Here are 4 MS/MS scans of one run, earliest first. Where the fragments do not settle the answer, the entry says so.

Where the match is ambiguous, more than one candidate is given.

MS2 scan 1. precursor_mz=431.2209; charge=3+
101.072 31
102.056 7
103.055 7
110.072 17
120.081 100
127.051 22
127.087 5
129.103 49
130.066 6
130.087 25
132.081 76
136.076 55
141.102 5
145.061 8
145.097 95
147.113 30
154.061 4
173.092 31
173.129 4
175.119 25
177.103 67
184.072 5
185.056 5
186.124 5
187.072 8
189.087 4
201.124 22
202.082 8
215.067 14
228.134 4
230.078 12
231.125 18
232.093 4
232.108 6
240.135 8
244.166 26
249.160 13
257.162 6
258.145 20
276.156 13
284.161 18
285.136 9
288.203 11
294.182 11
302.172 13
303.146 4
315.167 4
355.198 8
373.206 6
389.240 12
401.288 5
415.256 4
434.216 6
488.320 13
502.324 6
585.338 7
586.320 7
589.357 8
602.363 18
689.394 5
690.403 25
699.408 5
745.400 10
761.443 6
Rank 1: [Carbamidomethyl]-FNDLGEKHFK
Reliability: very low, 30%
Fragment matches: imm F = 120.081; a1+ = 177.103; y1-H2O+ = 129.103; y1+ = 147.113; y1-NH3+ = 130.087; imm H = 110.072; y2+ = 294.182; y6+ = 745.400; imm E = 102.056; y6++ = 373.206; internal GEK = 315.167

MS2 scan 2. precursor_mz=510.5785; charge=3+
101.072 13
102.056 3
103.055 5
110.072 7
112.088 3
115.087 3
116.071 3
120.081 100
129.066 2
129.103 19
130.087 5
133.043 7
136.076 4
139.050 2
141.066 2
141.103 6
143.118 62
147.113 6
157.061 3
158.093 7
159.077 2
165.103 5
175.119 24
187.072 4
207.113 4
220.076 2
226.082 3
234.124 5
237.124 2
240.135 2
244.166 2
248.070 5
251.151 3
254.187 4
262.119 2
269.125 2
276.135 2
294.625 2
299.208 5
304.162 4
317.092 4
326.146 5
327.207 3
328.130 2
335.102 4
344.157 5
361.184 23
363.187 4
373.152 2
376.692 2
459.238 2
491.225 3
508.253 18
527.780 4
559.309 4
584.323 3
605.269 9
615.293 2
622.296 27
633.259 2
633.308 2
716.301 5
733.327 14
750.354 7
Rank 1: [Carbamidomethyl]-LKC[Carbamidomethyl]SSFQNFGER
Reliability: low, 60%
Other possibilities: LK[Carbamidomethyl]C[Carbamidomethyl]SSFQNFGER - very low, 10%
Localization is not certain.
Fragment matches, taking the likeliest candidate: imm F = 120.081; a1+ = 143.118; y5+ = 622.296; y1+ = 175.119; y3+ = 361.184; y4+ = 508.253; y6-NH3+ = 733.327; imm Q = 101.072; y5-NH3+ = 605.269; y1-NH3+ = 158.093; imm C(cam) = 133.043; y6+ = 750.354; b2-H2O++ = 141.103; b2+ = 299.208; internal NF-CO = 234.124; y3-NH3+ = 344.157; internal C[Carbamidomethyl]S = 248.070; y2+ = 304.162; internal C[Carbamidomethyl]SS-H2O = 317.092; internal GE = 187.072; internal C[Carbamidomethyl]SS = 335.102; y4-NH3+ = 491.225; imm R-NH3 = 112.088; imm E = 102.056; b3+ = 459.238; internal FQ = 276.135; b5-H2O+ = 615.293; b5+ = 633.308; internal NF = 262.119; internal GE-CO = 159.077; internal C[Carbamidomethyl]S-CO = 220.076

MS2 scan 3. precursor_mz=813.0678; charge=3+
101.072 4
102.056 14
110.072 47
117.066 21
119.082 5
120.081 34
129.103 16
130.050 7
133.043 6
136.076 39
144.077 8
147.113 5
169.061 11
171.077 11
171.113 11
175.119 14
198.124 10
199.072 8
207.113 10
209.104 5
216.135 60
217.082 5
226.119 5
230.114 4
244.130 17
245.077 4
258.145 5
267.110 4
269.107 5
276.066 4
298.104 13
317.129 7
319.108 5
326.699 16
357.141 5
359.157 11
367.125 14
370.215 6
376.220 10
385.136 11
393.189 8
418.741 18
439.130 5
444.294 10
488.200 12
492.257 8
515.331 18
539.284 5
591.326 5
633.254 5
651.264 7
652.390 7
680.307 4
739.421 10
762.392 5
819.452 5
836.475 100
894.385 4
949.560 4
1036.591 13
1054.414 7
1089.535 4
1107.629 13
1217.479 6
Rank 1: [Carbamidomethyl]-SVDEYKDC[Carbamidomethyl]YLASIPSHAVVAR
Reliability: moderate, 75%
Fragment matches: y8+ = 836.475; a2+ = 216.135; imm H = 110.072; imm Y = 136.076; a1+ = 117.066; y8++ = 418.741; y5+ = 515.331; b2+ = 244.130; y6++ = 326.699; imm E = 102.056; y1+ = 175.119; y11+ = 1107.629; y10+ = 1036.591; b4+ = 488.200; b3+ = 359.157; internal AV = 171.113; y4+ = 444.294; y7+ = 739.421; internal PSHAV = 492.257; internal PSHA = 393.189; b8+ = 1054.414; b5+ = 651.264; y6+ = 652.390; b9+ = 1217.479; y7++ = 370.215; imm C(cam) = 133.043; internal DC[Carbamidomethyl]Y = 439.130; y8-NH3+ = 819.452; b5-H2O+ = 633.254; internal DE-CO = 217.082; internal HA = 209.104; b2-H2O+ = 226.119; internal PSHAVV = 591.326; internal DE = 245.077; y9+ = 949.560; internal DC[Carbamidomethyl] = 276.066; b7+ = 894.385

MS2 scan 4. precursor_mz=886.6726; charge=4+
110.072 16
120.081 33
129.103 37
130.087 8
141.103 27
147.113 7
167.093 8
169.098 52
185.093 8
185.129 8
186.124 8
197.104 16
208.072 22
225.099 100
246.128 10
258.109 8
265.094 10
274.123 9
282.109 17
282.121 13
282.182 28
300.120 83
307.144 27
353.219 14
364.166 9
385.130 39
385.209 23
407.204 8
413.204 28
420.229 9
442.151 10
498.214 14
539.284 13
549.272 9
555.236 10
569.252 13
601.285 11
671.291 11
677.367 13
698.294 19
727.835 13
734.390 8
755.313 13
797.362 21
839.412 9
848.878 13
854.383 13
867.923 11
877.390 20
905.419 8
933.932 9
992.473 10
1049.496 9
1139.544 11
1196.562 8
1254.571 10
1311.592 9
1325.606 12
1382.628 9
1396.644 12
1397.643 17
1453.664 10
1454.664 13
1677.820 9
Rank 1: SHC[Carbamidomethyl]IAEVK[Carbamidomethyl]EDDLPSDLPALAADFAEDKEIC[Carbamidomethyl]K
Reliability: very low, 25%
Other possibilities: SHC[Carbamidomethyl]IAEVKE[Carbamidomethyl]DDLPSDLPALAADFAEDKEIC[Carbamidomethyl]K - very low, 15%; SHC[Carbamidomethyl]IAE[Carbamidomethyl]VKEDDLPSDLPALAADFAEDKEIC[Carbamidomethyl]K - very low, 10%; SHC[Carbamidomethyl]IAEVKED[Carbamidomethyl]DLPSDLPALAADFAEDKEIC[Carbamidomethyl]K - very low, 10%
Localization is not certain.
Fragment matches, taking the likeliest candidate: b2+ = 225.099; internal PSD = 300.120; internal PA = 169.098; b3+ = 385.130; y1-H2O+ = 129.103; imm F = 120.081; internal LPA = 282.182; internal DLPS = 413.204; y2+ = 307.144; internal PA-CO = 141.103; b7+ = 797.362; b15++ = 877.390; b6+ = 698.294; internal PSD-H2O = 282.109; y12+ M+1 = 1397.643; imm H = 110.072; a2+ = 197.104; b4+ = 498.214; internal PALA = 353.219; b12++ = 727.835; b12+ = 1454.664; b5+ = 569.252; y5+ = 677.367; internal PALAAD = 539.284; y11+ = 1325.606; y12+ = 1396.644; y9+ = 1139.544; b11++ = 671.291; internal C[Carbamidomethyl]I-CO = 246.128; y10+ = 1254.571; y8+ = 992.473; y15+ = 1677.820; internal C[Carbamidomethyl]I = 274.123; b16++ = 933.932; y3+ = 420.229; y15++ = 839.412; y4+ = 549.272; internal IA = 185.129; internal PS = 185.093; y1-NH3+ = 130.087; internal AAD = 258.109; y1+ = 147.113

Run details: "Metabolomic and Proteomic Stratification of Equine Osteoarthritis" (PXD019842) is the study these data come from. Organism of origin: Equus caballus. Recorded for this sample: material: synovial fluid; extract: native (no depletion). Digestion of the proteins employed trypsin. The data come from Q Exactive.